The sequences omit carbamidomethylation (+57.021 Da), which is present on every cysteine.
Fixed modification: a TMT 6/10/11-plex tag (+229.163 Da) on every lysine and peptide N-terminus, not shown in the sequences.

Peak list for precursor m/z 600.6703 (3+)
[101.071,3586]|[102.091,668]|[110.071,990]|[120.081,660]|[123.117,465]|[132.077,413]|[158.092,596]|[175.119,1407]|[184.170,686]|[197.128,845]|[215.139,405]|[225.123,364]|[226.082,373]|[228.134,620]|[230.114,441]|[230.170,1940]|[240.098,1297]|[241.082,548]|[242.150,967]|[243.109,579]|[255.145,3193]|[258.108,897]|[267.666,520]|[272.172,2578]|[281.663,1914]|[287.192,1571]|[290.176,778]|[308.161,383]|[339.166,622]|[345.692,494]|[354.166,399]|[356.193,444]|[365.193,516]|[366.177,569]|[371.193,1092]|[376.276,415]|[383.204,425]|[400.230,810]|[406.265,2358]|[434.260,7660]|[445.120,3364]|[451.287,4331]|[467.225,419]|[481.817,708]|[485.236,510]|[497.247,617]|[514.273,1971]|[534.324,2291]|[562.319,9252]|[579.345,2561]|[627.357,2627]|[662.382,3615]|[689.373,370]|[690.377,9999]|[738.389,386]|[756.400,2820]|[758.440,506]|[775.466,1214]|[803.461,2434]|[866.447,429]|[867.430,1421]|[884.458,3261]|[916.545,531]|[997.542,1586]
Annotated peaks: [(175.119, "y1"), (272.172, "y2"), (400.230, "y3"), (514.273, "y4"), (627.357, "y5"), (756.400, "y6"), (884.458, "y7"), (997.542, "y8"), (287.192, "b1"), (434.260, "b2"), (562.319, "b3"), (690.377, "b4"), (803.461, "b5"), (916.545, "b6"), (158.092, "y1-17"), (255.145, "y2-17"), (383.204, "y3-17"), (497.247, "y4-17"), (738.389, "y6-18"), (866.447, "y7-18"), (867.430, "y7-17"), (406.265, "a2"), (534.324, "a3"), (662.382, "a4"), (775.466, "a5"), (228.134, "int(LN)"), (230.114, "int(QE-28)"), (240.098, "int(QE-18)"), (242.150, "int(QL)"), (243.109, "int(NQ)"), (258.108, "int(QE)"), (356.193, "int(LNQ)"), (371.193, "int(LQE)"), (485.236, "int(QELN)"), (101.071, "Imm-Q"), (120.081, "Imm-F"), (230.170, "intact tag")]
Shortlist:
1. GFQQLLQELNQPR (99%)
Modifications: only the fixed ones | Chemical formula: C77[13C]4H131N22[15N]O23 | Monoisotopic mass: 1798.9893 Da | Precursor mass error: -0.1 ppm | Intensity explained: 76% | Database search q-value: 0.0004 | Source protein: Plasma serine protease inhibitor (SERPINA5, P05154) | Protein positions: 110-122 | Species: Homo sapiens | Precursor neutral mass: 1798.989 Da | Order not shown by the fragments: none

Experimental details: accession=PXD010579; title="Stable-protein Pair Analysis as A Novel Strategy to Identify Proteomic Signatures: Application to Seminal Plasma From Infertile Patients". The origin of the sample is Homo sapiens. The sample: material: seminal plasma. Enzyme: trypsin. Mass spectrometer LTQ Orbitrap Velos, fragmentation HCD.